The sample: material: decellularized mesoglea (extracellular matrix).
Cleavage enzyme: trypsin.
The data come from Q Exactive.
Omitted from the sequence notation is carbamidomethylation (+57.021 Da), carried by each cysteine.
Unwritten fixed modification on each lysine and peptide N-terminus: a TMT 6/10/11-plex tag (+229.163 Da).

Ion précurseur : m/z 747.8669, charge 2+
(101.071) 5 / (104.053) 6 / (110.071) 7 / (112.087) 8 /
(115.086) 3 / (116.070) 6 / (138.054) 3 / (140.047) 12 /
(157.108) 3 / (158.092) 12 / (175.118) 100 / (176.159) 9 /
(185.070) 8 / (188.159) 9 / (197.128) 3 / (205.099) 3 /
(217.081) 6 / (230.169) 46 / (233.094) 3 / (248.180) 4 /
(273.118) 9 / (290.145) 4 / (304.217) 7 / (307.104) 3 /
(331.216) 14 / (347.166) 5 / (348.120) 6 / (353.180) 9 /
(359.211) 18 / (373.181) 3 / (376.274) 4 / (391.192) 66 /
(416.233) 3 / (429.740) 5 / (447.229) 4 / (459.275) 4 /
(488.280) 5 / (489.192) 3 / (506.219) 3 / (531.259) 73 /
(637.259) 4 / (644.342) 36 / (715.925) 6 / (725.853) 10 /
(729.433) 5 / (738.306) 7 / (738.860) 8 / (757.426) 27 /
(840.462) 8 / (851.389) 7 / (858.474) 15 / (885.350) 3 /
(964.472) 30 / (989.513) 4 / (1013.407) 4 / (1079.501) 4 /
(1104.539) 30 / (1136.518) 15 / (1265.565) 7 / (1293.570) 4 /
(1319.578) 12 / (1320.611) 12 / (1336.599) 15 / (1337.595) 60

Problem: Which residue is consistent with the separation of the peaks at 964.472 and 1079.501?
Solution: The spacing comes out at 115.029. That corresponds to aspartate (D), residue mass 115.027.

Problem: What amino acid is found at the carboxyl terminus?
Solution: The residue is arginine (R).

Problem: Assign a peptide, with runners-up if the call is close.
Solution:
1) EGDIITMDTDR, probability 0.99

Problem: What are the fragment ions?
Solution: 104.053 [imm. M]; 112.087 [imm. R-NH3]; 157.108 [y1-H2O]; 158.092 [y1-NH3]; 175.118 [y1]; 205.099 [int(TM-CO)]; 217.081 [int(DT)]; 230.169 [cleaved tag]; 233.094 [int(TM)]; 273.118 [y2-NH3]; 290.145 [y2]; 331.216 [a1]; 348.120 [int(TMD)]; 359.211 [b1]; 373.181 [y3-H2O]; 391.192 [y3]; 416.233 [b2]; 489.192 [y4-NH3]; 506.219 [y4]; 531.259 [b3]; 637.259 [y5]; 644.342 [b4]; 729.433 [a5]; 738.306 [y6]; 738.860 [parent-H2O++]; 757.426 [b5]; 840.462 [b6-H2O]; 851.389 [y7]; 858.474 [b6]; 964.472 [y8]; 989.513 [b7]; 1079.501 [y9]; 1104.539 [b8]; 1136.518 [y10]; 1320.611 [b10]

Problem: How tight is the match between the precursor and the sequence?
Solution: Theoretical m/z = 747.8690, thus error = -2.8 ppm.

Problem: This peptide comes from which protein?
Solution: Gamma-butyrobetaine hydroxylase-like N-terminal domain-containing protein (NEMVEDRAFT_v1g170739, A7SHP3), residues 375 to 385.

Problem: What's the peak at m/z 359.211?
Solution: Peak at m/z 359.211, assigned b1: the first residue (E), charge 1+.